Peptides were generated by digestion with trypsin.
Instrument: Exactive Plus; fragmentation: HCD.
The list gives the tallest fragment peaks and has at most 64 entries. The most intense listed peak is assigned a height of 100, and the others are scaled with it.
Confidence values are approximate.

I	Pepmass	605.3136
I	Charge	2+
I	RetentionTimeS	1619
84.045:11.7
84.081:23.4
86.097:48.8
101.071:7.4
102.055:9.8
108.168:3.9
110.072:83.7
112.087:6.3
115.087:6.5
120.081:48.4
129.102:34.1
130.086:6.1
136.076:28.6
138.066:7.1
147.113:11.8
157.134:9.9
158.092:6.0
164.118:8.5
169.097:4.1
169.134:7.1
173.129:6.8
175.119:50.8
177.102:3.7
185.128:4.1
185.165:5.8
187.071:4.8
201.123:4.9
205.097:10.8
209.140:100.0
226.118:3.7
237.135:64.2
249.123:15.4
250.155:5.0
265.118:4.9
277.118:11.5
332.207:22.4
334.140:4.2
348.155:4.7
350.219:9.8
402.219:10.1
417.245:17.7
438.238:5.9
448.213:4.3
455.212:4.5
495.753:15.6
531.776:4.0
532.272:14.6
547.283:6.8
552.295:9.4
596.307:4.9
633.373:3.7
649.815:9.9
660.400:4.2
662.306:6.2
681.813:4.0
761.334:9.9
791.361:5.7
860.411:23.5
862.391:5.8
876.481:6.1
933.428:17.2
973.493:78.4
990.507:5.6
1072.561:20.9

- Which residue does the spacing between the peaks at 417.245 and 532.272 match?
  It works out to 115.027, which fits aspartate (D) (residue mass 115.027).

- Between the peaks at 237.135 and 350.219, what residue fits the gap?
  The peaks are 113.084 apart, matching leucine or isoleucine (L/I) with residue mass 113.084.

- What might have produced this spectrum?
  HVIVNDDLER
Probability: 0.99

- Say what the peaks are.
  a(2) = 209.140; Imm-H = 110.072; y(8) = 973.493; b(2) = 237.135; y(1) = 175.119; Imm-L/I = 86.097; y(7) = 860.411; b(3)-H2O = 332.207; y(9) = 1072.561; y(3) = 417.245; y(4) = 532.272; Imm-E-H2O = 84.045; y(6) = 761.334; b(3) = 350.219; Imm-E = 102.055; Imm-R-NH3 = 112.087; y(1)-NH3 = 158.092; precursor-H2O^2+ = 596.307
Likely co-fragmented peptide: FEAAEDVSGER/2 at m/z 605.27, with b(2) = 277.118; b(3) = 348.155; y(4) = 448.213; y(5) = 547.283; y(6) = 662.306; y(8) = 862.391; y(9) = 933.428